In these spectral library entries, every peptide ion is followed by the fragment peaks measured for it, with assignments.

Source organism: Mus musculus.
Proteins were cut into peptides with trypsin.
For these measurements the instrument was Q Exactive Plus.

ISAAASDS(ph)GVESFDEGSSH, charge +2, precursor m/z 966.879
136.062: 2 / 152.057: 5 / 156.077: 2 y1
183.113: 2 b2-H2O / 230.113: 4 internal SAA / 243.110: 2 y2
254.150: 7 b3-H2O / 272.160: 3 b3 / 283.140: 2
298.177: 1 / 301.150: 8 internal SAAA / 312.050: 2
315.203: 2 a4 / 325.187: 2 b4-H2O / 330.141: 2 y3
343.198: 3 b4 / 369.214: 2 / 387.162: 7 y4
412.220: 1 / 414.233: 1 b5 / 428.178: 1
470.142: 1 / 498.198: 5 y5-H2O / 516.204: 10 y5
557.219: 2 / 631.233: 16 y6 / 778.304: 20 y7
865.333: 48 y8 / 976.363: 18 y9-H2O / 994.376: 65 y9
1150.463: 33 y11 / 1219.488: 40 y12-H3PO4 / 1317.476: 23 y12
1334.515: 62 y13-H3PO4 / 1421.544: 100 y14-H3PO4 / 1492.581: 63 y15-H3PO4
Posterior probability: 98%